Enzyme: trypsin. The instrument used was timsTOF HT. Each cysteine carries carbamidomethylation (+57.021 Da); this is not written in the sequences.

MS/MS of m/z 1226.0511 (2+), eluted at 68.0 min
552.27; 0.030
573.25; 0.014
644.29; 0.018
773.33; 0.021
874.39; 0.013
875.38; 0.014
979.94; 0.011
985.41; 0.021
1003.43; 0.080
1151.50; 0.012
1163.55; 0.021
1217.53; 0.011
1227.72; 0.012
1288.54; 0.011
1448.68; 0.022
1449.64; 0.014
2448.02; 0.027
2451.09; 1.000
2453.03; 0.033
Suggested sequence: LTDDQAETEPGMSPENLAEFEK
Probability correct: 90%
Monoisotopic mass: 2450.0795 Da | Precursor mass error: +3.3 ppm | Intensity explained: 91% | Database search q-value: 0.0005 | From protein: Uncharacterized protein (A0A6M4B9T0) | Residues the ladder does not order: L1-Q5, P10-M12, S13-A18, E19-K22
Ion assignments:
552.27; 0.030 "y4"
573.25; 0.014 "b5"
644.29; 0.018 "b6"
773.33; 0.021 "b7"
874.39; 0.013 "b8"
875.38; 0.014 "unassigned"
979.94; 0.011 "unassigned"
985.41; 0.021 "b9-H2O"
1003.43; 0.080 "b9"
1151.50; 0.012 "unassigned"
1163.55; 0.021 "y10"
1217.53; 0.011 "precursor-NH3++"
1227.72; 0.012 "unassigned"
1288.54; 0.011 "b12"
1448.68; 0.022 "y13"
1449.64; 0.014 "unassigned"
2448.02; 0.027 "unassigned"
2451.09; 1.000 "precursor"
2453.03; 0.033 "unassigned"